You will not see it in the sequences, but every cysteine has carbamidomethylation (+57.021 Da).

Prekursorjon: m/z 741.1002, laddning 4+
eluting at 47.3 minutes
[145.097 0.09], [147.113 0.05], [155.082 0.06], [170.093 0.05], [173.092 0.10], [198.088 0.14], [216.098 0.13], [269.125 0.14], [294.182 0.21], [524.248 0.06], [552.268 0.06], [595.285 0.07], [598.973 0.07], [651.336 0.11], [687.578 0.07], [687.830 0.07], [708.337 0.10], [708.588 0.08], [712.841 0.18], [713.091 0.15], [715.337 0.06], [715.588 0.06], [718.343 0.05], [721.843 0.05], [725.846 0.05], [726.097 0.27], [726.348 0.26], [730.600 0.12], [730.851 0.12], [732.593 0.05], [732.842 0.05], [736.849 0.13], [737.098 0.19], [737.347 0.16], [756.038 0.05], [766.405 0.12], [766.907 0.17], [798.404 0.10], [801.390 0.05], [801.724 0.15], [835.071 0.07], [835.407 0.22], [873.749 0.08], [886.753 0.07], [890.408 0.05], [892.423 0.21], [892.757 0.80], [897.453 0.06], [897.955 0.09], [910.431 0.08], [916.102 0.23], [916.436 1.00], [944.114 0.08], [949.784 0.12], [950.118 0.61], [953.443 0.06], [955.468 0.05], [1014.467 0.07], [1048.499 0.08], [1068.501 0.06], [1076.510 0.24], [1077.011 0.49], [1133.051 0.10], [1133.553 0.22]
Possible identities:
1) [Carbamyl]-ATAGDTHLGGEDFDNRLVNHFVEEFK [0.80]
Measured neutral mass: 2960.372 Da
Assignments:
- y1, 147.113
- b2-H2O, 198.088
- b2, 216.098
- b3-H2O, 269.125
- y2, 294.182
- y4, 552.268
- y5, 651.336
- precursor-NH3++++, 736.849
- precursor-NH3++++ isotope, 737.098
- precursor-NH3++++ 2nd isotope, 737.347
- y12++, 766.405
- y12++ isotope, 766.907
- y6, 798.404
- y20+++, 801.390
- y20+++ isotope, 801.724
- y21+++, 835.071
- y23+++, 892.423
- y14++, 897.453
- y14++ isotope, 897.955
- y24+++, 916.102
- y25+++, 949.784
- y18++, 1076.510
- y18++ isotope, 1077.011
- y19++, 1133.051
- y19++ isotope, 1133.553

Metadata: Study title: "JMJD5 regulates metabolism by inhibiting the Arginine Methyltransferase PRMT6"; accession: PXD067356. Organisms in this study: Homo sapiens and Mus musculus. Sample conditions: genotype: JMJD5 wild type. The proteins had been digested by trypsin. Precursors were fragmented using HCD; instrument: Orbitrap Fusion Lumos.